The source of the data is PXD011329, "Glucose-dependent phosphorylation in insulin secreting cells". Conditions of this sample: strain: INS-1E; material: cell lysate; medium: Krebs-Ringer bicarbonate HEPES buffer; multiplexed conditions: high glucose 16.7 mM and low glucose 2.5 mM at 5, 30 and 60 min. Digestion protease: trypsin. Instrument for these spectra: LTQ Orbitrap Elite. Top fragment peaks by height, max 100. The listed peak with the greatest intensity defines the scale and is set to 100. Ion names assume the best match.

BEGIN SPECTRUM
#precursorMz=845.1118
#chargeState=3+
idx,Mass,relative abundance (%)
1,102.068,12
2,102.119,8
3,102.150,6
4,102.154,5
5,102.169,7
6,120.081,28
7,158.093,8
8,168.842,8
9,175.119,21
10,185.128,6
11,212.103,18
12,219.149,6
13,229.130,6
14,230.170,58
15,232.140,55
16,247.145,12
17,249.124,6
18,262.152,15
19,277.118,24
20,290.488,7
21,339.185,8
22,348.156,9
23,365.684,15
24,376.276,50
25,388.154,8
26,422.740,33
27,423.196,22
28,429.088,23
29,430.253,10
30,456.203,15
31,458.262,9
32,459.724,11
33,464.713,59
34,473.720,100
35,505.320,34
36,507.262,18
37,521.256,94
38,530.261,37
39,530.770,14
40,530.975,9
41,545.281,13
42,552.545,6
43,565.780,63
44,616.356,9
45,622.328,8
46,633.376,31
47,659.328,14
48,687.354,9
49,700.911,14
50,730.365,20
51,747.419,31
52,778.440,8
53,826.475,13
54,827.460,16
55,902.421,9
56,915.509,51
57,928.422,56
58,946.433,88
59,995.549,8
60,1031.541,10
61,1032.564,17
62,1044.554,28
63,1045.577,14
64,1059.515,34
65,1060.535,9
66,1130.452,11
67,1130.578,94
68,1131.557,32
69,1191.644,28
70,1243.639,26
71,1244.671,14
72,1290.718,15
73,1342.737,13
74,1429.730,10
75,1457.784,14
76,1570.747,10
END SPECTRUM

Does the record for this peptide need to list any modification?
Yes, the peptide is modified: a TMT 6/10/11-plex tag on the N-terminus and a TMT 6/10/11-plex tag on K19.

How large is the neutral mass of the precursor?
The value is 2532.314 Da, the product of (m/z − 1.00728) and 3.

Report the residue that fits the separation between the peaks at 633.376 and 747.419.
The two peaks differ by 114.043; this matches asparagine (N), residue mass 114.043.

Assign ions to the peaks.
y1	376.276
y2	505.320
y3	633.376
y4	747.419
y5(2+)	422.740
y6	915.509
y6(2+)	458.262
y7	1044.554
b2	430.253
b3	545.281
b4	659.328
b5	730.365
b7	946.433
b8	1059.515
b10	1243.639
y3-NH3	616.356
y5-H2O	826.475
y5-NH3	827.460
y11-NH3	1457.784
b7-H2O	928.422
internal FEA	348.156
immonium F	120.081
cleaved tag	230.170

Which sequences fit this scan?
(+229.16)-AEDNADTLALVFEAPNQEK(+229.16) (secure)